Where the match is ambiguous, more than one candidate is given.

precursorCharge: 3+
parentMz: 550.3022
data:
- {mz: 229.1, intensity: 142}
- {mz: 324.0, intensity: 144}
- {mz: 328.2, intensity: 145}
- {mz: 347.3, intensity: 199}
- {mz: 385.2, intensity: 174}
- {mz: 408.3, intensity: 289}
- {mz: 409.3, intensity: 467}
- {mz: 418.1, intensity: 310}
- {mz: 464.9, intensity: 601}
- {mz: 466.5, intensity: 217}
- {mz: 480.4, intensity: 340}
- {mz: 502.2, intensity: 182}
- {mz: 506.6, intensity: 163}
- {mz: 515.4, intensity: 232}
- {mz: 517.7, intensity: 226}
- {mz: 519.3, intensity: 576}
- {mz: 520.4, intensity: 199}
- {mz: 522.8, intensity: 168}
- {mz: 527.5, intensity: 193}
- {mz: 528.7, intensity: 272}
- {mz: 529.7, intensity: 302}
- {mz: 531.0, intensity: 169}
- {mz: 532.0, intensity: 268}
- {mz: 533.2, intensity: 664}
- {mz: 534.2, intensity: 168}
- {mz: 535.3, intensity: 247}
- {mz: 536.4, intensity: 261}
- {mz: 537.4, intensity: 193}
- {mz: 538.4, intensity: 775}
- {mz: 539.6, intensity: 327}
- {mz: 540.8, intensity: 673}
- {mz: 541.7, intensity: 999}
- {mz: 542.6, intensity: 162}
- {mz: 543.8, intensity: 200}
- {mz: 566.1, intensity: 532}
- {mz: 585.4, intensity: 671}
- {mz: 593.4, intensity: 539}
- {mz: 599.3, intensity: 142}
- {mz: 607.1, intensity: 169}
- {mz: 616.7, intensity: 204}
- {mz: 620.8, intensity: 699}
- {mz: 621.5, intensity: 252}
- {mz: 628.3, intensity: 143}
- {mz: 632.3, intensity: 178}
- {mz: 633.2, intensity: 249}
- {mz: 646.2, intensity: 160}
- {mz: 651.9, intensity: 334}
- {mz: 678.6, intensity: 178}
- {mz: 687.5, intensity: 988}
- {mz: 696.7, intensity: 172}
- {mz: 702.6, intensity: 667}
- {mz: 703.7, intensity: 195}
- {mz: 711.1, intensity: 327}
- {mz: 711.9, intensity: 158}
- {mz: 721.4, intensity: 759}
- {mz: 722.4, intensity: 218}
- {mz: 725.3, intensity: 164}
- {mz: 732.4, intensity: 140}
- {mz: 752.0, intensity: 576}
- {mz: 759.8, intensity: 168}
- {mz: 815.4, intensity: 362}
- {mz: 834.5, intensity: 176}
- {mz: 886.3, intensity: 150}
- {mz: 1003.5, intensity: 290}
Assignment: LNQYPQALQLAYVK (very likely, 90%)
Modifications: none
Monoisotopic mass: 1647.8984 Da
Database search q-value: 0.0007
Precursor neutral mass: 1647.885 Da
Order not fixed by the main ion series: L1-N2, Q3-Y4, P5-A7
Fragment assignments:
- y2-NH3, 229.1
- a3, 328.2
- b7++, 408.3
- y3, 409.3
- y7++, 418.1
- b8++, 464.9
- y4, 480.4
- b4-NH3, 502.2
- b4, 519.3
- b4 13C, 520.4
- y10++, 566.1
- b10++, 585.4
- y5, 593.4
- b5-NH3, 599.3
- b11++, 620.8
- b12++, 702.6
- y12++, 711.9
- y6, 721.4
- y6 13C, 722.4
- b13++, 752.0
- b7, 815.4
- y7, 834.5

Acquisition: Organisms in this study: Bathymodiolus thermophilus and Bathymodiolus azoricus. Conditions of this sample: material: gill tissue. The digestion used trypsin. Fragment masses are of low resolution, good to about 0.5 m/z.